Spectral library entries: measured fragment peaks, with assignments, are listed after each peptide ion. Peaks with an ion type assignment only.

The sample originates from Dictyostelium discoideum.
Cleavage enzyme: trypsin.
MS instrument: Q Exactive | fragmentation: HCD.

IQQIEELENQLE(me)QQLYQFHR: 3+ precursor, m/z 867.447
214.16 25 a2
215.14 6 internal IE-CO
225.12 38 b2-NH3
242.15 100 b2
243.11 13 internal NQ
243.13 17 internal IE
257.12 17 internal QQ
259.09 23 internal EE
312.18 31 y2
353.18 21 b3-NH3
354.17 12 internal IEE-H2O
370.21 42 b3
372.18 15 internal IEE
459.25 43 y3
500.24 10 internal QIEE
587.31 47 y4
741.38 11 b6
750.37 72 y5
863.45 48 y6
873.94 11 y13²⁺
974.49 6 y7-NH3
986.49 10 y15-NH3²⁺
991.52 53 y7
995.00 6 y15²⁺
1051.01 6 y16-NH3²⁺
1059.52 19 y16²⁺
1080.53 6 b9-NH3
1116.06 6 y17²⁺
1116.57 15 y17²⁺ M+1
1119.57 64 y8
1171.08 12 y18-H2O²⁺
1171.57 23 y18-NH3²⁺
1262.63 65 y9
1263.64 67 y9 M+1
1375.72 42 y10
1503.79 11 y11
1504.78 18 y11 M+1
1617.82 21 y12
1746.85 14 y13
Confidence in the match: probable, 90%

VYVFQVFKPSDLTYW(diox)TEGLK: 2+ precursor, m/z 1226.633
200.14 2 internal QV-CO
219.15 8 internal VF-CO
228.13 8 internal QV
235.14 29 a2
247.14 10 internal VF
260.20 3 y2
263.14 61 b2
276.13 30 internal FQ
276.17 10 internal FK
288.12 2 internal TEG
300.12 8 internal PSD
317.22 14 y3
362.21 46 b3
375.20 43 internal VFQ
410.21 9 internal YVF
446.26 4 y4
474.27 14 internal VFQV
509.28 11 b4
514.26 3 internal PSDLT
538.27 12 internal YVFQ
547.31 9 y5
609.34 7 a5
620.31 10 b5-NH3
637.33 27 b5
736.40 16 b6
748.35 9 y6-NH3
765.38 11 y6
883.48 4 b7
928.45 9 y7
1029.49 10 y8
1046.03 3 y17²⁺
1142.57 12 y9
1344.65 7 y11
1423.69 10 y12-H2O
1424.67 6 y12-NH3
1441.69 100 y12
1569.79 25 y13
1716.85 33 y14
1815.92 9 y15
1816.92 11 y15 M+1
Confidence in the match: probable, 90%

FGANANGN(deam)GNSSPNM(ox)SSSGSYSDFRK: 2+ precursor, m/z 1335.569
205.10 10 b2
314.15 11 internal GANA
373.15 11 b4-NH3
444.19 10 b5-NH3
450.28 100 y3
461.22 23 b5
558.23 13 b6-NH3
565.31 13 y4
575.26 12 b6
615.26 11 b7-NH3
652.34 17 y5
730.28 18 b8-NH3
747.31 40 b8
815.42 17 y6
902.44 12 y7
918.39 12 b10
930.41 10 y18-CH4SO²⁺
959.47 30 y8
962.41 15 y18²⁺
1046.49 36 y9
1074.44 14 b12-H2O
1092.45 14 b12
1133.52 30 y10
1220.56 34 y11
1326.57 16 p-H2O²⁺
1327.06 48 p-NH3²⁺
1514.69 54 y14-CH4SO
1561.67 9 y14-NH3
1578.68 54 y14
1665.73 19 y15
1752.75 12 y16
1859.83 33 y18-CH4SO
1866.81 10 y17
1923.85 28 y18
1974.85 9 y19-CH4SO
2031.88 9 y20-CH4SO
2038.85 11 y19
2095.86 12 y20
Confidence in the match: confident, 99%

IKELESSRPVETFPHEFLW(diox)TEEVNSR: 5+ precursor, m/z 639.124
231.10 7 internal ET
235.12 17 internal PH
242.19 19 b2
245.12 7 y2-NH3
262.15 14 y2
359.17 18 y3-NH3
364.16 9 internal PHE
371.23 15 b3
376.20 82 y3
475.26 100 y4
586.30 21 y5-H2O
604.31 98 y5
624.32 7 internal PHEFL
627.33 33 b16³⁺
676.35 27 b17³⁺
685.37 11 b12²⁺
714.04 12 b18³⁺
715.34 18 y6-H2O
733.35 38 y6
758.91 10 b13²⁺
786.73 11 b19³⁺
834.40 23 y7
860.42 8 y21³⁺
875.96 8 b15²⁺
940.49 11 b16²⁺
Confidence in the match: probable, 85%